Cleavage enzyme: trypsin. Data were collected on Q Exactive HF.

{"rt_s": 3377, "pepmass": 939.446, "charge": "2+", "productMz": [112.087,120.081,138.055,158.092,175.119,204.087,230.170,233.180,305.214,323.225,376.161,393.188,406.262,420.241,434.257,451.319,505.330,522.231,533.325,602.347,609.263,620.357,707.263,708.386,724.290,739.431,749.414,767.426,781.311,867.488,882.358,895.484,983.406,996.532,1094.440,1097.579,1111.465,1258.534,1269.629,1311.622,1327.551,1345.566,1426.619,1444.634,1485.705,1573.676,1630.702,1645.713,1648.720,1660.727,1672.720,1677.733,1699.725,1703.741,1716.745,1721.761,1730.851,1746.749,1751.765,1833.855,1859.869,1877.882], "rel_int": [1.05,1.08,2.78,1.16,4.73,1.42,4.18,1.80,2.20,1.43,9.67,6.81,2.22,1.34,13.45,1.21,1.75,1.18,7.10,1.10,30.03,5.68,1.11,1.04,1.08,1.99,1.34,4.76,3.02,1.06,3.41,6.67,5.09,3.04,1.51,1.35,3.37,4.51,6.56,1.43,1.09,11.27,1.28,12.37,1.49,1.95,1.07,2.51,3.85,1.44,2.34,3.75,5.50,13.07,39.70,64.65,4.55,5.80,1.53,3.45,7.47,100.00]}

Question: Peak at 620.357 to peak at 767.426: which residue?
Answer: A difference of 147.069 is observed; it matches phenylalanine (F), residue mass 147.068.

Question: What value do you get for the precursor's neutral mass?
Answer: 1876.877 Da, which is the difference m/z − 1.00728 multiplied by 2.

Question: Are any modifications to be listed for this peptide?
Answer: Reportable modification: yes; a TMTpro tag on the N-terminus and dioxidation on W12.

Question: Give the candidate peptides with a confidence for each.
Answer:
  [+304.2071]-EVSFQTTGDSEW[+31.9898]R [0.90]

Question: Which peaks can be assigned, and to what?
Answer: p at 1877.882, y4 at 609.263, b1 at 434.257, y12 at 1444.634, y11 at 1345.566, y2-NH3 at 376.161, b2 at 533.325, y2 at 393.188, b5 at 895.484, b9 at 1269.629, b3 at 620.357, y8 at 983.406, b4 at 767.426, y1 at 175.119, y10 at 1258.534, y7 at 882.358, y9 at 1111.465, b6 at 996.532, y6 at 781.311, a1 at 406.262, intact tag at 305.214, a4 at 739.431, a2 at 505.330, y9-NH3 at 1094.440, b11 at 1485.705, b7 at 1097.579, b4-H2O at 749.414, y12-H2O at 1426.619, y3 at 522.231, y1-NH3 at 158.092, y5-NH3 at 707.263, b3-H2O at 602.347, y11-H2O at 1327.551, F immonium at 120.081, y5 at 724.290, a5 at 867.488, R-NH3 immonium at 112.087

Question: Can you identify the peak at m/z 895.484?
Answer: The ion observed at m/z 895.484 is b5. It represents the first 5 residues (EVSFQ), charge 1+.

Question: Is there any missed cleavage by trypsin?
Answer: No.